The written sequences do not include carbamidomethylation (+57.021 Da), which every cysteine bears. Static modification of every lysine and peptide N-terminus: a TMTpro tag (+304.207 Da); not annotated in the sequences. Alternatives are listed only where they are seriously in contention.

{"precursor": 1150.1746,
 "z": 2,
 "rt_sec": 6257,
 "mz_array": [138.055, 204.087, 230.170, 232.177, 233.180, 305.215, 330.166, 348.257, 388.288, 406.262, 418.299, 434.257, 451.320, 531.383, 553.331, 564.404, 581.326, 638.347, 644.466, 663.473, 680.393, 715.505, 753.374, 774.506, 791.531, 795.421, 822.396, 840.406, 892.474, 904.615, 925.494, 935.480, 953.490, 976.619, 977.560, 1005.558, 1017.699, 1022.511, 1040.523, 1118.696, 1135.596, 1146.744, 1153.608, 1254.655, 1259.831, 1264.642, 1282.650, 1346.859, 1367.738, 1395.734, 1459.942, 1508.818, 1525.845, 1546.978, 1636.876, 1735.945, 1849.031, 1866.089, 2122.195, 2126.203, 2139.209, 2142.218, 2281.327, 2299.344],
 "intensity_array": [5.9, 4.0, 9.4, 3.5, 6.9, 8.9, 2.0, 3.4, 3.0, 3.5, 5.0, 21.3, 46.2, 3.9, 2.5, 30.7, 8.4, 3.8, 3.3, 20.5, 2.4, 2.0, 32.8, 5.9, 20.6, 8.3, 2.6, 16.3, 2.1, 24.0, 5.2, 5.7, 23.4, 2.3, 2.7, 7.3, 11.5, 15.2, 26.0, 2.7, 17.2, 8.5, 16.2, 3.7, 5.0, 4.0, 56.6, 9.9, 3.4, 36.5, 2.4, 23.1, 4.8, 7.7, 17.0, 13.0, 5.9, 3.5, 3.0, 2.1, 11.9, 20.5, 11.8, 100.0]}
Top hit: EFGDSLSLEILQVIK
Estimated confidence: 0.99
Next best: nothing close
Modifications: only the fixed ones
Molecular formula: C93[13C]14H177N19[15N]4O31
Mass error: +0.6 ppm
Explained intensity: 84%
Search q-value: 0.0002
Organism: Rattus norvegicus
Observed mass: 2298.335 Da
What each peak is: [(451.320, "y1"), (564.404, "y2"), (663.473, "y3"), (791.531, "y4"), (904.615, "y5"), (1017.699, "y6"), (1146.744, "y7"), (1259.831, "y8"), (1346.859, "y9"), (1459.942, "y10"), (1546.978, "y11"), (1866.089, "y14"), (434.257, "b1"), (581.326, "b2"), (638.347, "b3"), (753.374, "b4"), (840.406, "b5"), (953.490, "b6"), (1040.523, "b7"), (1153.608, "b8"), (1282.650, "b9"), (1395.734, "b10"), (1508.818, "b11"), (1636.876, "b12"), (1735.945, "b13"), (1849.031, "b14"), (774.506, "y4-NH3"), (822.396, "b5-H2O"), (935.480, "b6-H2O"), (1022.511, "b7-H2O"), (1135.596, "b8-H2O"), (1264.642, "b9-H2O"), (406.262, "a1"), (553.331, "a2"), (925.494, "a6"), (1254.655, "a9"), (1367.738, "a10"), (2299.344, "parent"), (330.166, "int SLE"), (305.215, "intact tag")]

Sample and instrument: Origin (species): Rattus norvegicus. Sample details: material: hippocampus; time: aged (70 weeks old at start); tmt mix: ethanol gavage and water gavage rats; fraction: 8. Proteolysis: trypsin. Instrument used: Q Exactive HF.